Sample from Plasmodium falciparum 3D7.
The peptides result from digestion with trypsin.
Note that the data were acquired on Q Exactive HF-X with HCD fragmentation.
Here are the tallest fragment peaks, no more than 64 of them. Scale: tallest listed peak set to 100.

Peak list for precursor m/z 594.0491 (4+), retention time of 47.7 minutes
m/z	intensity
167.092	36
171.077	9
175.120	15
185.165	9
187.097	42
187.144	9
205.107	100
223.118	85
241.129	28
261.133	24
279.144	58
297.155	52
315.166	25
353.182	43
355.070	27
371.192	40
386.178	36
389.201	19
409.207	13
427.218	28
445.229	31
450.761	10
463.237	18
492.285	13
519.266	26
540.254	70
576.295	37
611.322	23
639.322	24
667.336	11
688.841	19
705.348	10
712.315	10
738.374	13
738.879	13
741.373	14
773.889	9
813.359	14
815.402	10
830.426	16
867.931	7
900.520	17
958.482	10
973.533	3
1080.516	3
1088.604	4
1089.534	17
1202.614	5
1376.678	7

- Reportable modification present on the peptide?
  No, nothing to report.

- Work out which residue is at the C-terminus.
  Arginine [R].

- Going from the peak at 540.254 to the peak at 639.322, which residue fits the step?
  Between the peaks lies a gap of 99.068, matching valine (V), for which the residue mass is 99.068.

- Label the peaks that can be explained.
  y_1 +R 175.120; y_6 830.426; y_7 +Q 958.482; y_8 +M 1089.534; y_9 +I 1202.614; y_11 +SS 1376.678; y_11(2+) 688.841; y_12(2+) +V 738.374; y_13(2+) +A 773.889; y_15(2+) +ST 867.931; y_20(2+) 1080.516; b_4 386.178; b_6 +PG 540.254; b_7 +V 639.322; y_14-18(2+) 815.402; a_7 611.322; y_12(2+) M+1 738.879

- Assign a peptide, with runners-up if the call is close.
  RGGDPGVSTAVSSIMQHENFKR
Match confidence: 99%

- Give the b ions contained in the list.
  b4, b6 and b7.

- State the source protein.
  Glideosome-associated connector (PF3D7_1361800, A0A5K1K8J3), residues 8 to 29.

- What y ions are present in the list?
  y1, y6, y7, y8, y9, y11, y12, y13, y15 and y20.